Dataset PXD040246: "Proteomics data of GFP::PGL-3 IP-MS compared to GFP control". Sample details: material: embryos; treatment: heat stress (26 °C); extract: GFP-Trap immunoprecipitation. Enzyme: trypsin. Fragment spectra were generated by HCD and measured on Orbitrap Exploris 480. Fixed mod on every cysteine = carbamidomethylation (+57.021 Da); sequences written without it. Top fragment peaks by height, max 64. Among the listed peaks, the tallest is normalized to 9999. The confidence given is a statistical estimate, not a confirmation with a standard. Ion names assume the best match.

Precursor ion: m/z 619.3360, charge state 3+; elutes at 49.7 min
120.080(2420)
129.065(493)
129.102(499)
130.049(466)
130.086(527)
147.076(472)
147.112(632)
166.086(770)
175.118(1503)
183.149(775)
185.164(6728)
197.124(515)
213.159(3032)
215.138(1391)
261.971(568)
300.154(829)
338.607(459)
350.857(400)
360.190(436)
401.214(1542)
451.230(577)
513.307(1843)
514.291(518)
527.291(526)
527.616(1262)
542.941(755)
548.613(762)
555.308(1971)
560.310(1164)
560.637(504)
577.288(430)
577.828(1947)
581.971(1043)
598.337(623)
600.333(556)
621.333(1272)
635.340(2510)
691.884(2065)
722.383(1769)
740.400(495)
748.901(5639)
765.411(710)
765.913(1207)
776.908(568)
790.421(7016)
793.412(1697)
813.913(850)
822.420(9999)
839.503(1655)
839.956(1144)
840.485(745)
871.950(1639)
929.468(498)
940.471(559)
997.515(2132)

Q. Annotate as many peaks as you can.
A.
- y1, 175.118
- y3, 401.214
- y4, 514.291
- y8(2+), 513.307
- y9(2+), 577.828
- y10(2+), 635.340
- y11(2+), 691.884
- y12(2+), 748.901
- y13(2+), 822.420
- y13(3+), 548.613
- y14(2+), 871.950
- b2, 213.159
- b3, 360.190
- y12-NH3(2+), 740.400
- y13-CH4SO(2+), 790.421
- y13-NH3(2+), 813.913
- y14-CH4SO(2+), 839.956
- a2, 185.164

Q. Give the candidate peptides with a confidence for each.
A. {"LVM(+15.99)NLDEIREILPER": "high, 99%"}